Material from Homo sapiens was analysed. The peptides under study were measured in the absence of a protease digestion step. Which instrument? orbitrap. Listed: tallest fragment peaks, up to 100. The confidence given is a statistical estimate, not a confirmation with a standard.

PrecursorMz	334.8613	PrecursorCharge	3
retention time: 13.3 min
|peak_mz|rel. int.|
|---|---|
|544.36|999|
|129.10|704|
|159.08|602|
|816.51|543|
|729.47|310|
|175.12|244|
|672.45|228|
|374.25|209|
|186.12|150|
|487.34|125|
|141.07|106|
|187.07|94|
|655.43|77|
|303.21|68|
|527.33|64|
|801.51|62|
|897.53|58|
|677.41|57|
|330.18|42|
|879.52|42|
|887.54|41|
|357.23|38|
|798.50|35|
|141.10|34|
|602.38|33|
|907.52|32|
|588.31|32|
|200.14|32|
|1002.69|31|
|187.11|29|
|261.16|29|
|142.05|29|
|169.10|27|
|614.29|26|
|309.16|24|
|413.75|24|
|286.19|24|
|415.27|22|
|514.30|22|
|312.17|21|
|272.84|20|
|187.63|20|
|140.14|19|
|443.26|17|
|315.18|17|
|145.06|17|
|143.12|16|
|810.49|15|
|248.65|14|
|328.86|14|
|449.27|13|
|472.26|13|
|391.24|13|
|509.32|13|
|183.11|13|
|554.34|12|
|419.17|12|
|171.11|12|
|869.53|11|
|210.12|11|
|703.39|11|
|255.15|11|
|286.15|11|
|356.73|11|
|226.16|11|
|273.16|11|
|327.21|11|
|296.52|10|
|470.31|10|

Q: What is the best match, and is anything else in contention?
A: DASGKGLAKR [99%]

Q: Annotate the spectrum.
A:
y5 544.36
a2 159.08
y8 816.51
y7 729.47
y1 175.12
y6 672.45
y3 374.25
internal-GK 186.12
y4 487.34
b2 187.07
y6-NH3 655.43
y2 303.21
y5-NH3 527.33
internal-SGKG 330.18
y9 887.54
y3-NH3 357.23
y8-H2O 798.50
internal-AK 200.14
y2-NH3 286.19
y8 3+ 272.84
y3 2+ 187.63
internal-SG 145.06
internal-GL-CO 143.12
prec-H2O 3+ 328.86
internal-GL 171.11
y9-H2O 869.53
internal-SGK-H2O 255.15
y7-NH3 2+ 356.73
internal-SGK 273.16
y9 3+ 296.52
y4-NH3 470.31